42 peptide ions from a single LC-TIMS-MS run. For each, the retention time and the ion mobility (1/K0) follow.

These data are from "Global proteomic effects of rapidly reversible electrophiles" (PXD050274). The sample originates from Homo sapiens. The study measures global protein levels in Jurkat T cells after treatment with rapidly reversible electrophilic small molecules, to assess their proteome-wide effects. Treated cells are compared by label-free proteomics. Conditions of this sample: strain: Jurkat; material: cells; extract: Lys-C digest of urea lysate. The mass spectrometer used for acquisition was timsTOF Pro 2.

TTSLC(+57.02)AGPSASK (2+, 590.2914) RT 18.3 min; 1/K0 = 0.876
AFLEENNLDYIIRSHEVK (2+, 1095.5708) RT 36.9 min; 1/K0 = 1.244
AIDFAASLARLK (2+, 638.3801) RT 36.9 min; 1/K0 = 1.013
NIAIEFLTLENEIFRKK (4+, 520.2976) RT 48.7 min; 1/K0 = 0.777
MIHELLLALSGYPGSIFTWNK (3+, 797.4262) RT 52.2 min; 1/K0 = 0.962
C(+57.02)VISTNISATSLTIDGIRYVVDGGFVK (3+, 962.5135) RT 50.0 min; 1/K0 = 1.189
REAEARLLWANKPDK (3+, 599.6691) RT 22.7 min; 1/K0 = 0.891
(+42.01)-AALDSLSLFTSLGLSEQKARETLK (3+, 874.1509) RT 49.7 min; 1/K0 = 1.120
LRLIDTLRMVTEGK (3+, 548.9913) RT 39.6 min; 1/K0 = 0.856
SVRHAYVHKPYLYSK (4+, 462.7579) RT 17.2 min; 1/K0 = 0.816
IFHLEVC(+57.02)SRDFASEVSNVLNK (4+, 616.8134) RT 41.0 min; 1/K0 = 0.784
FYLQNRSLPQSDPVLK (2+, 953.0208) RT 31.2 min; 1/K0 = 1.150
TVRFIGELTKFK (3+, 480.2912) RT 31.3 min; 1/K0 = 0.771
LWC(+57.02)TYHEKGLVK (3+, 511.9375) RT 23.9 min; 1/K0 = 0.784
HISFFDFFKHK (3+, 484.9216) RT 37.3 min; 1/K0 = 0.780
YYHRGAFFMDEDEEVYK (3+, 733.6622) RT 30.1 min; 1/K0 = 0.889
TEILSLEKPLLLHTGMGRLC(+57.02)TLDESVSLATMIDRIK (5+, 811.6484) RT 46.0 min; 1/K0 = 1.050
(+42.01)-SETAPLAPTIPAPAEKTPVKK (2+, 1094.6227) RT 29.7 min; 1/K0 = 1.235
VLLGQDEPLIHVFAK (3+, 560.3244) RT 40.1 min; 1/K0 = 0.854
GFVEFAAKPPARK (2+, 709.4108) RT 24.7 min; 1/K0 = 1.026
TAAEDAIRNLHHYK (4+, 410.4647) RT 23.6 min; 1/K0 = 0.746
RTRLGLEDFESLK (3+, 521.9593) RT 30.9 min; 1/K0 = 0.842
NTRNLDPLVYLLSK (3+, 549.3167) RT 42.5 min; 1/K0 = 0.823
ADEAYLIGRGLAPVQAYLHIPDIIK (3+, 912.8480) RT 47.5 min; 1/K0 = 1.156
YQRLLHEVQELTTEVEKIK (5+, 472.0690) RT 39.4 min; 1/K0 = 0.792
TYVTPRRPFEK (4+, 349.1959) RT 20.2 min; 1/K0 = 0.714
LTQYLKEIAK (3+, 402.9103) RT 27.0 min; 1/K0 = 0.716
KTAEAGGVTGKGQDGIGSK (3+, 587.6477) RT 14.7 min; 1/K0 = 0.859
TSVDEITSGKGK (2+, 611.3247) RT 18.4 min; 1/K0 = 0.917
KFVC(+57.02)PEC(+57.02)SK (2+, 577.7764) RT 17.1 min; 1/K0 = 0.868
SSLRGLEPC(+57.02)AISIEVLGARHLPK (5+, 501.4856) RT 36.3 min; 1/K0 = 0.814
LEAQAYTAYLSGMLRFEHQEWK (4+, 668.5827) RT 43.7 min; 1/K0 = 0.894
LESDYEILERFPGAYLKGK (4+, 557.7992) RT 38.5 min; 1/K0 = 0.840
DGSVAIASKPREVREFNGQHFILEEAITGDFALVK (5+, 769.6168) RT 40.8 min; 1/K0 = 1.034
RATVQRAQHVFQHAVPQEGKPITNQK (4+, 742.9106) RT 20.2 min; 1/K0 = 0.975
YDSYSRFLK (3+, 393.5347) RT 26.9 min; 1/K0 = 0.726
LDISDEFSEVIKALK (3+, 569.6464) RT 49.8 min; 1/K0 = 0.850
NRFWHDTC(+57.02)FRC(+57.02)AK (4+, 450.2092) RT 22.5 min; 1/K0 = 0.778
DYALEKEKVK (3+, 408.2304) RT 18.4 min; 1/K0 = 0.740
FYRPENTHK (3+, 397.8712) RT 14.4 min; 1/K0 = 0.706
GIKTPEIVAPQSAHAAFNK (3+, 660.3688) RT 27.3 min; 1/K0 = 0.989
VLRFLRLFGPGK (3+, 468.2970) RT 36.1 min; 1/K0 = 0.784